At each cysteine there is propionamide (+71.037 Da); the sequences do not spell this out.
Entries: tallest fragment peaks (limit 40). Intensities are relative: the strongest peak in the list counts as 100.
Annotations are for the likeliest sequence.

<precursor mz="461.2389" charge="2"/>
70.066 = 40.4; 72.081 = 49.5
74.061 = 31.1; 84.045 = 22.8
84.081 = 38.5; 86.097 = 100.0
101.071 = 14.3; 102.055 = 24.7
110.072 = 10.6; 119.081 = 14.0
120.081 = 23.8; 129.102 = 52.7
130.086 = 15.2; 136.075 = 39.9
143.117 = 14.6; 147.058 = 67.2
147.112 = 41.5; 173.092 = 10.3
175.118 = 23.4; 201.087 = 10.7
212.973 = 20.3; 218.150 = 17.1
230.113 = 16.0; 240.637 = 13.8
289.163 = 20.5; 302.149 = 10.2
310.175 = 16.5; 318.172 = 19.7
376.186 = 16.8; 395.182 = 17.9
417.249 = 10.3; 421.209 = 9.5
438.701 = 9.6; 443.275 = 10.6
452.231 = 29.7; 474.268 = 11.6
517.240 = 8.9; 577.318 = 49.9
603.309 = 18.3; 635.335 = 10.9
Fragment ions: 175.12 [y1+ +R] | 240.64 [y4++ +HAP] | 577.32 [y5+ +P] | 289.16 [y5++] | 376.19 [y6++ +C] | 143.12 [a2+] | 452.23 [prec-H2O++] | 70.07 [Imm-P] | 86.10 [Imm-L/I] | 110.07 [Imm-H]
Assignment: GLCPHAPR
Match probability: 0.98
Modified residues: only the fixed ones
Molecular formula: C39H64N14O10S
Theoretical neutral mass: 920.4651 Da
Error: -2.0 ppm
Share of listed intensity explained: 33%
Bond coverage: 4 of 7
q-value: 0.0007
Source protein: Aspartate dehydrogenase domain-containing protein (ASPDH, A0AAA9RUK0)
Protein positions: 344-351
Taxon: Bos taurus
Neutral mass: 920.463 Da
Order taken from the database: G1-L2, H5-P7

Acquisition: The sample is from Bos taurus. Conditions of this sample: strain: German Holstein; material: kidney cortex and medulla; medium: total mixed ration, 15% crude protein. Proteolysis: trypsin. Recorded on Q Exactive HF.